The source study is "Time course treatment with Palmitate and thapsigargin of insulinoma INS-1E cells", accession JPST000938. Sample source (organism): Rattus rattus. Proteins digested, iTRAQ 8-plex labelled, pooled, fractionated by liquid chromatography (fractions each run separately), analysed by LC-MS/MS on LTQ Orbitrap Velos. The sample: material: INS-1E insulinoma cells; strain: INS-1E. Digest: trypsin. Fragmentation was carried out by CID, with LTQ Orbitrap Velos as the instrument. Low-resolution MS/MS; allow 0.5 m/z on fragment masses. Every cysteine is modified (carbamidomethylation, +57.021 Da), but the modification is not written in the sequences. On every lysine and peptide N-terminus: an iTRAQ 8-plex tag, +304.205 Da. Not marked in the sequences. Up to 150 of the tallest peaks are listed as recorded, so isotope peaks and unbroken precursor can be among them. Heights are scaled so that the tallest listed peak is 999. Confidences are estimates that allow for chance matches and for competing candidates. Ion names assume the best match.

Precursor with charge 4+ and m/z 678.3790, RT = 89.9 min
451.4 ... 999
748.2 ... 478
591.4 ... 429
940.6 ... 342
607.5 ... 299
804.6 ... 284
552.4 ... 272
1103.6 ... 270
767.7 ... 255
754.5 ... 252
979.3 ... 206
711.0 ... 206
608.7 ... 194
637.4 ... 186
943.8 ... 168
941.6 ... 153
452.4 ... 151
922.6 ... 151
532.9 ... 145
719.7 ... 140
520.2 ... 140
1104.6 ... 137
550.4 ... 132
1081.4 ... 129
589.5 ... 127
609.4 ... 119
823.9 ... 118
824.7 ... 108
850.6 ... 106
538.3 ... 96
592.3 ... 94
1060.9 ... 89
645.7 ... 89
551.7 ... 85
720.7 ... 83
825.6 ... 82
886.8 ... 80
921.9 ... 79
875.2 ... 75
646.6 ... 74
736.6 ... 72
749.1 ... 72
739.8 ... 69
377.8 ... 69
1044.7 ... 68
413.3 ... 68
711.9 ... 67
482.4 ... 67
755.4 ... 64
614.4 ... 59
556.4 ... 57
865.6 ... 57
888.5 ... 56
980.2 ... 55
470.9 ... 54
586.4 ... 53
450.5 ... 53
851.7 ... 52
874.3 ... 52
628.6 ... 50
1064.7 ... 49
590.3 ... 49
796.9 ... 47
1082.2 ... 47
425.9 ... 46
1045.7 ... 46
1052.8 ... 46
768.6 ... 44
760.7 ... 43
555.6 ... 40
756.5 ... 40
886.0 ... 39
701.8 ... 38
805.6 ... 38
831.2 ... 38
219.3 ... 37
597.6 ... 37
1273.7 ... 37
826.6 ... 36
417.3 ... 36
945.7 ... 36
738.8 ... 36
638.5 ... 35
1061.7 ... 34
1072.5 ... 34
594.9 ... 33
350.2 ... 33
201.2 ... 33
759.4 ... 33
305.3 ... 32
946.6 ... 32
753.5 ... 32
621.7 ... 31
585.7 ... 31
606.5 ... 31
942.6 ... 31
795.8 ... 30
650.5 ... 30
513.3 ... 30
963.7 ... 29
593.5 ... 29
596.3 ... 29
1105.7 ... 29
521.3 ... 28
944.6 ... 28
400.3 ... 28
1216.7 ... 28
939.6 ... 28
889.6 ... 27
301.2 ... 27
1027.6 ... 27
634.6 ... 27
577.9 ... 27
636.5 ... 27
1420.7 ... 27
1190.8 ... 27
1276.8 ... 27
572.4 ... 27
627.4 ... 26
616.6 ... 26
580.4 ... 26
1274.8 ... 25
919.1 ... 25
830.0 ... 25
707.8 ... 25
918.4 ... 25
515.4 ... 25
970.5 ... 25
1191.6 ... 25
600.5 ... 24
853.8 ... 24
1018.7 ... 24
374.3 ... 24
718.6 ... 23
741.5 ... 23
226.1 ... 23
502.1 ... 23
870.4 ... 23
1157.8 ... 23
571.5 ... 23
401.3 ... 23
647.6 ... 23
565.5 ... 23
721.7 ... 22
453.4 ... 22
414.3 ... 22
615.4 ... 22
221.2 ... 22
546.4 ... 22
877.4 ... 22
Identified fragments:
451.4	y1
748.2	y11++
591.4	b3
940.6	b6
607.5	y3
804.6	y12++
552.4	b7++
1103.6	b7
767.7	b11++
754.5	b4
979.3	y15++ or b15-H2O++
943.8	y14++
941.6	b6 isotope
452.4	y1 isotope
532.9	y7++
719.7	y10++
520.2	b2
1104.6	b7 isotope
550.4	y2
1081.4	b17++
589.5	y8++ or y3-H2O
823.9	b12++
850.6	y5
592.3	b3 isotope
1060.9	y16++
755.4	b4 isotope
851.7	y5 isotope
1064.7	y7
1273.7	b9
963.7	y6
521.3	b2 isotope
1216.7	b8
1420.7	b10
1274.8	b9 isotope
Call: SQAYADYIGFILTLNEGVK 0.99
Modified residues: only the fixed ones
Formula: C111[13C]14H196N28[15N]2O36
Share of listed intensity explained: 54%
Source protein: Serine/threonine-protein phosphatase 2A activator (Ptpa, A0ABK0L0P6)
Residues: 42-60
Order not fixed by the main ion series: S1-Q2, N15-E16